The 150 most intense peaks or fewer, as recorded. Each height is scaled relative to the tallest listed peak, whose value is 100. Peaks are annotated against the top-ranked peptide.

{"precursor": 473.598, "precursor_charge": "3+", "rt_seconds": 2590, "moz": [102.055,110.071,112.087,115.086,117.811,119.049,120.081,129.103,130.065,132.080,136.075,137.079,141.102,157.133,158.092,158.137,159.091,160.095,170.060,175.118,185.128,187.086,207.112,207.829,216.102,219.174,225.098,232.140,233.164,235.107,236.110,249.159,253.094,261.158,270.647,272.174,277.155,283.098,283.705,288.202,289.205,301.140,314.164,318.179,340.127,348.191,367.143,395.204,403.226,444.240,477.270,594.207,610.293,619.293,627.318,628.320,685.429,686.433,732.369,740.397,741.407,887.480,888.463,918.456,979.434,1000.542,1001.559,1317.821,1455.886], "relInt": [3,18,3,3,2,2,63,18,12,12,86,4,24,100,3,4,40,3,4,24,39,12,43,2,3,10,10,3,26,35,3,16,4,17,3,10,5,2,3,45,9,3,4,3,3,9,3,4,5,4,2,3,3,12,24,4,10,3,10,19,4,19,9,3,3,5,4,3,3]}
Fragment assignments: y1 +R (175.12) | y2 +L (288.20) | y3 +D (403.23) | y4 2+ +H (270.65) | y5 +S (627.32) | y5 2+ (314.16) | y6 +I (740.40) | y7 +F (887.48) | y7 2+ (444.24) | b2 +AL (185.13) | y1-NH3 (158.09) | y5-NH3 (610.29) | a2 (157.13) | internal AY-CO (207.11) | internal SH (225.10) | internal LF-CO (233.16) | internal AY (235.11) | internal YL-CO (249.16) | internal HD (253.09) | internal LF (261.16) | internal YL (277.16) | internal SHD (340.13) | internal LAY (348.19) | imm(H) (110.07) | imm(R-NH3) (112.09) | imm(F) (120.08) | imm(Y) (136.08) | imm(Y) isotope (137.08) | a2 isotope (158.14) | internal AY isotope (236.11) | y2 isotope (289.21) | y5 isotope (628.32) | y6 isotope (741.41)
Best hit: ALAYLFISHDLR
Match probability: 98%
Mods: none
Calculated mass: 1417.7718 Da
Intensity explained: 72%
Cleavages seen: 8 of 11
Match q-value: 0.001
Measured neutral mass: 1417.772 Da

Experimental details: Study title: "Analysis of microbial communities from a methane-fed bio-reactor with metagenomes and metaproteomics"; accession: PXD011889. Microbial communities from a methane-fed bioreactor using selenate as the electron acceptor were studied to link community members to methane oxidation and selenate reduction. Metagenomes from biological replicates served as the protein database for metaproteomic detection of expressed proteins. Urea lysis with sonication, reduction/alkylation, two-step trypsin digestion, high-pH reverse-phase fractionation pooled into four fractions; nanoLC (EASY-nLC 1000) C18 gradient, NSI, Q Exactive Plus data-dependent MS/MS (top 20). Recorded for this sample: organism: bioreactor microbial community (Methylocystis, Pseudoxanthomonas, Meiothermus); treatment: methane with selenate as electron acceptor. Proteolysis was carried out with trypsin. The instrument in this experiment was Q Exactive Plus; ions were fragmented by HCD.